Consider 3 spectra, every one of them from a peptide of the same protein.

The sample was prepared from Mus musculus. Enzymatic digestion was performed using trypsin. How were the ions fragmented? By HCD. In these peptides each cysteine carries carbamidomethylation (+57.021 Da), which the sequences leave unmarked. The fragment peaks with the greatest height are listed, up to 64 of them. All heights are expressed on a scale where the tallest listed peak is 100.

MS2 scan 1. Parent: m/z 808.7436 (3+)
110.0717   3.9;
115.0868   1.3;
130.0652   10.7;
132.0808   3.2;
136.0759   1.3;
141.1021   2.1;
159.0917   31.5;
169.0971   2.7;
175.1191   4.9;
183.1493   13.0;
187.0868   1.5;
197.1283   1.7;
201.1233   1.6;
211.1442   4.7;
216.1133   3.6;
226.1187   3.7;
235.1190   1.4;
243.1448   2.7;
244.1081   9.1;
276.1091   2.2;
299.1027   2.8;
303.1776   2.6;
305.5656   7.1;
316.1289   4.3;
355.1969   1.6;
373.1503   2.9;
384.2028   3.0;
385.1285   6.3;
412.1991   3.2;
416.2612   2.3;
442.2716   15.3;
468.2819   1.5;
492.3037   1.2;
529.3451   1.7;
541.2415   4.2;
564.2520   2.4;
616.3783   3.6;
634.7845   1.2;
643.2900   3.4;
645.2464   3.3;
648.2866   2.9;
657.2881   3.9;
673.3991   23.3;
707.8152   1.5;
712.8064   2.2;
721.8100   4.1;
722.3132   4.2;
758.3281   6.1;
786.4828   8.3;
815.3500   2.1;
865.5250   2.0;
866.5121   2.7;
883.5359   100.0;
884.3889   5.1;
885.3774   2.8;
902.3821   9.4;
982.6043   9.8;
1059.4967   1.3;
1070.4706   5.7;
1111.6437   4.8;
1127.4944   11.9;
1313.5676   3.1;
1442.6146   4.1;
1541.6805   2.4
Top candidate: SCHPYLGSPAGWEVPIGSLIQR, 0.99
What each peak is: 110.0717 imm. H, 136.0759 imm. Y, 141.1021 PA-CO internal, 159.0917 imm. W, 169.0971 PA internal, 175.1191 y1, 183.1493 PI-CO internal, 197.1283 VP internal, 201.1233 SL internal, 211.1442 PI internal, 216.1133 GW-CO internal, 226.1187 PAG internal, 235.1190 HP internal, 244.1081 GW internal, 303.1776 y2, 316.1289 WE internal, 355.1969 LGSP internal, 373.1503 GWE internal, 385.1285 b3, 412.1991 PAGW internal, 416.2612 y3, 442.2716 y8^2, 468.2819 PIGSL internal, 529.3451 y4, 541.2415 PAGWE internal, 564.2520 b11^2, 616.3783 y5, 645.2464 b5, 648.2866 b12-H2O^2, 657.2881 b12^2, 673.3991 y6, 712.8064 b13-H2O^2, 721.8100 b13^2, 722.3132 b13^2 13C, 758.3281 b6, 786.4828 y7, 815.3500 b7, 865.5250 y8-H2O, 866.5121 y8-NH3, 883.5359 y8, 902.3821 b8, 982.6043 y9, 1070.4706 b10, 1111.6437 y10, 1127.4944 b11, 1313.5676 b12, 1442.6146 b13, 1541.6805 b14

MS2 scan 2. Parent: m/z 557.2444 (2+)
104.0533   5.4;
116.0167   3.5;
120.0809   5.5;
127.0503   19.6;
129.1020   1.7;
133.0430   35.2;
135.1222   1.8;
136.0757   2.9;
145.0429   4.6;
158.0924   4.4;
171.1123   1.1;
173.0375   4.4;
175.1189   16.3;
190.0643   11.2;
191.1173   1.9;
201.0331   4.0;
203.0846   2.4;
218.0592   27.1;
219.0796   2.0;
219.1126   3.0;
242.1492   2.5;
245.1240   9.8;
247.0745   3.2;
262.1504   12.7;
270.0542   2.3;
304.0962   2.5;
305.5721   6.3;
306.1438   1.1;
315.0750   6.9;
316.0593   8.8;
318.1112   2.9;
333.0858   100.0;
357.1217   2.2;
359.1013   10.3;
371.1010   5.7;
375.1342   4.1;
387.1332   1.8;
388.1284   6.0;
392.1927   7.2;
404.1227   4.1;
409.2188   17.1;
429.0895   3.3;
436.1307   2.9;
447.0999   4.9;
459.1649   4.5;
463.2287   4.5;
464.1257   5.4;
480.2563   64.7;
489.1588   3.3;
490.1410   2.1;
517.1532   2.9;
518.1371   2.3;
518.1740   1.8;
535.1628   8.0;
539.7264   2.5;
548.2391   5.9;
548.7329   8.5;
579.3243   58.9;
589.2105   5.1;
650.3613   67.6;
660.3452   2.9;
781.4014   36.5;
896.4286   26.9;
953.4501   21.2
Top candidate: CGDMAVAFSR, 0.99
What each peak is: 104.0533 imm. M, 120.0809 imm. F, 133.0430 a1, 158.0924 y1-NH3, 171.1123 AV internal, 175.1189 y1, 190.0643 a2, 191.1173 AF-CO internal, 203.0846 MA internal, 218.0592 b2, 219.0796 DM-CO internal, 219.1126 AF internal, 242.1492 AVA internal, 245.1240 y2-NH3, 247.0745 DM internal, 262.1504 y2, 304.0962 GDM internal, 306.1438 AFS internal, 315.0750 b3-H2O, 318.1112 DMA internal, 333.0858 b3, 375.1342 GDMA internal, 392.1927 y3-NH3, 409.2188 y3, 436.1307 a4, 463.2287 y4-NH3, 464.1257 b4, 480.2563 y4, 517.1532 b5-H2O, 535.1628 b5, 548.2391 prec-H2O^2, 548.7329 prec-NH3^2, 579.3243 y5, 650.3613 y6, 781.4014 y7, 896.4286 y8, 953.4501 y9

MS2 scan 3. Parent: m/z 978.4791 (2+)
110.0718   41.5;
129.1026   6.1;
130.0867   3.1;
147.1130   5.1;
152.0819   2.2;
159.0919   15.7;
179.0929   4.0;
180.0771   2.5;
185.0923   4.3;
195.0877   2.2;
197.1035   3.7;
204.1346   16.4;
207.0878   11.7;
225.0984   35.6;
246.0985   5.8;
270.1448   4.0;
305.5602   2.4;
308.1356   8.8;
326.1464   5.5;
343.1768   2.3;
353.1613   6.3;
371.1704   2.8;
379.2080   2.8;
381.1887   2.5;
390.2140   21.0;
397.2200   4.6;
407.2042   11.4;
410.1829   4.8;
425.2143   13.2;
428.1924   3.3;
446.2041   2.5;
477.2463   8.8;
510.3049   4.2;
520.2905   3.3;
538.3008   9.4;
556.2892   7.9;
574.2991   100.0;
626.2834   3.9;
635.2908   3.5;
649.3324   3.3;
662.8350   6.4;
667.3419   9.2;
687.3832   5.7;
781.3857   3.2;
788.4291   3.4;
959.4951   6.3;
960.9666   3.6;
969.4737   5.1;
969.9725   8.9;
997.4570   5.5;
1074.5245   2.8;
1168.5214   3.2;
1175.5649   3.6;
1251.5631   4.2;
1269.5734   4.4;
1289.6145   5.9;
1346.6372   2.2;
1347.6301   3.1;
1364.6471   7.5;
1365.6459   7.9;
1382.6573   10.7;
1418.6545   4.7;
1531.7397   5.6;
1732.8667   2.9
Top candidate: HSTVLENTDGNTLPSWGK, 0.99
What each peak is: 110.0718 imm. H, 129.1026 y1-H2O, 130.0867 y1-NH3, 147.1130 y1, 159.0919 imm. W, 185.0923 PS internal, 197.1035 a2, 204.1346 y2, 207.0878 b2-H2O, 225.0984 b2, 308.1356 b3-H2O, 326.1464 b3, 353.1613 PSW-H2O internal, 371.1704 PSW internal, 390.2140 y3, 397.2200 a4, 407.2042 b4-H2O, 425.2143 b4, 428.1924 PSWG internal, 477.2463 y4, 510.3049 a5, 520.2905 b5-H2O, 538.3008 b5, 556.2892 y5-H2O, 574.2991 y5, 626.2834 b12-H2O^2, 635.2908 b12^2, 649.3324 b6-H2O, 667.3419 b6, 687.3832 y6, 781.3857 b7, 788.4291 y7, 959.4951 y9, 969.4737 prec-H2O^2, 969.9725 prec-NH3^2, 997.4570 b9, 1074.5245 y10, 1168.5214 b11, 1175.5649 y11, 1251.5631 b12-H2O, 1269.5734 b12, 1289.6145 y12, 1364.6471 b13-H2O, 1365.6459 b13-H2O 13C, 1382.6573 b13, 1418.6545 y13, 1531.7397 y14

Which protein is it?
Melanotransferrin (Meltf, Q9R0R1).

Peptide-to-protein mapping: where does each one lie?
HSTVLENTDGNTLPSWGK (229-246), CGDMAVAFSR (379-388), SCHPYLGSPAGWEVPIGSLIQR (475-496).

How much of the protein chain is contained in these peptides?
50 of 738 residues; coverage 7%.